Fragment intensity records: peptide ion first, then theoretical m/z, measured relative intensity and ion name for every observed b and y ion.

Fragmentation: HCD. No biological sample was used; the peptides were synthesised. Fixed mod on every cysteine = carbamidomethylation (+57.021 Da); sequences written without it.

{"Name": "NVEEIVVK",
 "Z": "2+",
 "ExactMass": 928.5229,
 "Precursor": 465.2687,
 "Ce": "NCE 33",
 "mass": [147.11, 214.12, 246.18, 343.16, 345.25, 458.33, 472.20, 587.38, 716.42, 815.49],
 "ab": [544, 273, 539, 56, 416, 250, 49, 357, 1000, 78],
 "ann": ["y1", "b2", "y2", "b3", "y3", "y4", "b4", "y5", "y6", "y7"]}

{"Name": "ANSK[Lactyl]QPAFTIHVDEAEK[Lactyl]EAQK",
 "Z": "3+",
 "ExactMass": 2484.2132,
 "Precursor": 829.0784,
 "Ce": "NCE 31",
 "mass": [138.09, 147.11, 186.09, 273.12, 275.17, 338.19, 346.21, 473.24, 475.25, 502.75, 560.26, 601.29, 675.37, 678.33, 698.35, 734.87, 741.37, 785.39, 804.41, 805.89, 858.93, 875.45, 894.44, 916.45, 942.97, 1004.49, 1007.00, 1107.06, 1119.52, 1150.57, 1207.60, 1218.58, 1355.64, 1468.73, 1610.78, 1884.93],
 "ab": [6, 298, 486, 179, 109, 33, 73, 126, 54, 13, 5, 90, 59, 103, 25, 18, 13, 110, 62, 69, 27, 129, 47, 3, 1000, 66, 23, 79, 274, 12, 6, 111, 185, 17, 4, 97],
 "ann": ["y2^2+", "y1", "b2", "b3", "y2", "y5^2+", "y3", "b4", "y4", "y8^2+", "y9^2+", "b5", "y5", "y11^2+", "b6", "y12^2+", "b13^2+", "y13^2+", "y6", "b14^2+", "y14^2+", "y7", "y15^2+", "b8", "y16^2+", "y8", "y17^2+", "y18^2+", "y9", "y19^2+", "y20^2+", "y10", "y11", "y12", "b14", "y16"]}

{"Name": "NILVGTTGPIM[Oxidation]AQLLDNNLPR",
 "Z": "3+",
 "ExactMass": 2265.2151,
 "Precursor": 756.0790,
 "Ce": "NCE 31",
 "mass": [175.12, 228.13, 272.17, 341.22, 497.31, 499.30, 598.36, 613.34, 728.37, 755.91, 756.43, 841.45, 913.98, 954.54, 966.56, 1020.05, 1082.60, 1153.63],
 "ab": [333, 225, 141, 191, 65, 21, 10, 37, 94, 162, 1000, 110, 41, 106, 39, 322, 62, 67],
 "ann": ["y1", "b2", "y2", "b3", "b5", "y4", "b6", "y5", "y6", "y13^2+", "b8", "y7", "y17^2+", "y8", "b10", "y19^2+", "y9", "y10"]}

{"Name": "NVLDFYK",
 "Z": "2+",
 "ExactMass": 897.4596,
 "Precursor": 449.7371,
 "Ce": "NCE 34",
 "mass": [147.11, 214.12, 310.18, 457.24, 572.27, 685.36],
 "ab": [1000, 52, 281, 142, 226, 271],
 "ann": ["y1", "b2", "y2", "y3", "y4", "y5"]}

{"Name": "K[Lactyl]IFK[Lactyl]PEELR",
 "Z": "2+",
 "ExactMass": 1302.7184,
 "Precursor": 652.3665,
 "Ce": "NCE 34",
 "mass": [175.12, 288.20, 314.21, 322.17, 417.25, 461.28, 495.77, 643.34, 843.46, 990.53, 1103.61],
 "ab": [262, 115, 239, 29, 40, 116, 21, 687, 193, 1000, 125],
 "ann": ["y1", "y2", "b2", "y5^2+", "y3", "b3", "y7^2+", "y5", "y6", "y7", "y8"]}

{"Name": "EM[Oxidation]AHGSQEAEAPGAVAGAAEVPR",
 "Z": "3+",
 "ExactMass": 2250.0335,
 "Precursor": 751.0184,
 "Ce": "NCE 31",
 "mass": [175.12, 186.12, 272.17, 277.09, 371.24, 379.15, 443.67, 479.19, 485.18, 500.28, 543.71, 547.80, 571.32, 579.23, 583.32, 627.76, 629.23, 642.36, 656.27, 683.36, 691.79, 699.38, 741.32, 757.29, 770.42, 776.84, 840.87, 869.48, 886.34, 940.52, 952.47, 957.37, 990.44, 997.54, 1086.42, 1094.60, 1157.45, 1165.63, 1294.68, 1311.53, 1365.71, 1382.56],
 "ab": [213, 12, 247, 9, 208, 33, 214, 168, 32, 93, 101, 570, 191, 269, 86, 87, 4, 123, 53, 10, 39, 1000, 79, 67, 961, 10, 45, 325, 109, 129, 6, 169, 27, 203, 313, 726, 484, 22, 4, 15, 6, 53],
 "ann": ["y1", "y3^2+", "y2", "b2", "y3", "b7^2+", "b8^2+", "b9^2+", "b4", "y4", "b10^2+", "y12^2+", "y5", "b11^2+", "y13^2+", "b12^2+", "b6", "y6", "b13^2+", "y15^2+", "b14^2+", "y7", "b15^2+", "b7", "y8", "b16^2+", "b18^2+", "y9", "b8", "y10", "y20^2+", "b9", "b21^2+", "y11", "b10", "y12", "b11", "y13", "y14", "b13", "y15", "b14"]}

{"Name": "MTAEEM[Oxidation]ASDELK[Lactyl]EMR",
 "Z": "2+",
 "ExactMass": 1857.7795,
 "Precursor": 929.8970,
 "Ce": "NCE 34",
 "mass": [175.12, 233.10, 304.13, 306.16, 433.18, 435.20, 562.22, 635.32, 748.40, 877.44, 992.47, 1079.50, 1150.54, 1297.58, 1426.62, 1555.66, 1626.70],
 "ab": [627, 369, 244, 340, 277, 314, 190, 327, 217, 336, 370, 1000, 935, 402, 187, 111, 99],
 "ann": ["y1", "b2", "b3", "y2", "b4", "y3", "b5", "y4", "y5", "y6", "y7", "y8", "y9", "y10", "y11", "y12", "y13"]}

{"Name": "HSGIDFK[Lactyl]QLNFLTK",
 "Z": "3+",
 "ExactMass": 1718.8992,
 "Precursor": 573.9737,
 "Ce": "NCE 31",
 "mass": [147.11, 225.10, 248.16, 282.12, 311.68, 361.24, 368.22, 395.20, 429.21, 432.25, 508.31, 510.23, 622.36, 657.30, 735.44, 748.41, 857.42, 863.50, 985.47, 1063.61, 1098.56, 1212.60, 1359.67],
 "ab": [1000, 302, 690, 74, 61, 205, 45, 257, 128, 151, 135, 606, 477, 529, 659, 55, 80, 820, 242, 10, 55, 36, 12],
 "ann": ["y1", "b2", "y2", "b3", "y5^2+", "y3", "y6^2+", "b4", "b7^2+", "y7^2+", "y4", "b5", "y5", "b6", "y6", "y12^2+", "b7", "y7", "b8", "y8", "b9", "b10", "b11"]}